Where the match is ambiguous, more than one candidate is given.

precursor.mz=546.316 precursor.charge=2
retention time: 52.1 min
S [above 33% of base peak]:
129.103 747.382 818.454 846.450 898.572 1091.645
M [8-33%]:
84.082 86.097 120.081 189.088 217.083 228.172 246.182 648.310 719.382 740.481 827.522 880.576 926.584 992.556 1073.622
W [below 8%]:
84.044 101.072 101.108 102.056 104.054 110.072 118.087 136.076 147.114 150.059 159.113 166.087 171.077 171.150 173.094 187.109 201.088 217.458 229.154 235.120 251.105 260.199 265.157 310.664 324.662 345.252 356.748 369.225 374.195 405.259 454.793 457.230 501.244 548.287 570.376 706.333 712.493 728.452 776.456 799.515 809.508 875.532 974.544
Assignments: imm E-H2O (84.044), imm K-NH3 (84.082), imm K (101.108), imm E (102.056), y1 (118.087), imm F (120.081), y2-H2O (228.172), y2-NH3 (229.154), y2 (246.182), b5++ (324.662), y3 (345.252), b6++ (374.195), b4 (501.244), b5 (648.310), a6 (719.382), b6 (747.382), a7 (818.454), b7 (846.450), b8 (974.544)
ID: RENTFVVKV
Confidence: 98%
Could also be: n/a
Modifications: none
Monoisotopic mass: 1090.6135 Da
Cleavages seen: 5 of 8
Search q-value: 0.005
Species: Homo sapiens
Residues whose order the peaks leave open: R1-T4

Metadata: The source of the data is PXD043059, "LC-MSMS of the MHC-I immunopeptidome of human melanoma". The sample material stems from Homo sapiens. Protease: none. Instrument = orbitrap.